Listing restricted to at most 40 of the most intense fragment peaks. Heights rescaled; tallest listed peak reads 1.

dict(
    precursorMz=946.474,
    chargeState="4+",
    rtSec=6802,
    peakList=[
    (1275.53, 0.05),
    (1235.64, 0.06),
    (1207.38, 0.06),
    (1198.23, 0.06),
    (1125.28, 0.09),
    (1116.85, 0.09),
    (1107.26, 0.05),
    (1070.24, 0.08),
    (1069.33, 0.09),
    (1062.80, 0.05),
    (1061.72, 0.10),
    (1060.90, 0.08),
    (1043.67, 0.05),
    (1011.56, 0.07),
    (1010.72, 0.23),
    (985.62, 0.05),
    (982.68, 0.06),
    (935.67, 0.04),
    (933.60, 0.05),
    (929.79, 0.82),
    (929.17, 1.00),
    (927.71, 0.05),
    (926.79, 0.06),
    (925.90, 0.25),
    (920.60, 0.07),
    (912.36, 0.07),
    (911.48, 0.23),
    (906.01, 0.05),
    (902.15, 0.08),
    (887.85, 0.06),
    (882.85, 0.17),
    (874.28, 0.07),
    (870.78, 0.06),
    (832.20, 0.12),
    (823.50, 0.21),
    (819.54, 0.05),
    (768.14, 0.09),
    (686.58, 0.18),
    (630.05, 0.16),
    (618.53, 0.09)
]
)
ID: [Carbamidomethyl]-VHPLHDFILELYQTGSTEPVDVPPELC[Carbamidomethyl]HGIQGK, 15%; else VHPLH[Carbamidomethyl]DFILELYQTGSTEPVDVPPELC[Carbamidomethyl]HGIQGK, 10%; else VH[Carbamidomethyl]PLHDFILELYQTGSTEPVDVPPELC[Carbamidomethyl]HGIQGK, 10%
Fragment ions (best match): 1010.72 -> y19^2 | 823.50 -> y15^2 | 686.58 -> b11^2 | 882.85 -> b14^2 or b23^3 | 630.05 -> b10^2 | 832.20 -> b13^2 | 768.14 -> b12^2 | 618.53 -> y11^2 | 1069.33 -> b18^2 | 1125.28 -> y21^2 | 887.85 -> y16^2 | 1235.64 -> y11

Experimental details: Biological source: Rattus norvegicus. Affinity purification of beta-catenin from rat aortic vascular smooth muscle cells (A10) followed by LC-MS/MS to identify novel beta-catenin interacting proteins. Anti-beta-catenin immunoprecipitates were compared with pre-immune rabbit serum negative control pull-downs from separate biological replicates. Sample details: strain: A10 (ATCC CRL-1476); material: aortic vascular smooth muscle cells; medium: high glucose DMEM with 10% fetal bovine serum; treatment: anti-beta-catenin antibody pull-down; extract: immunoprecipitate eluate. Proteolysis was carried out with trypsin. The mass spectrometer used was LTQ Orbitrap Elite, with CID as the fragmentation method. MS2 resolution: low (0.5 m/z tolerance).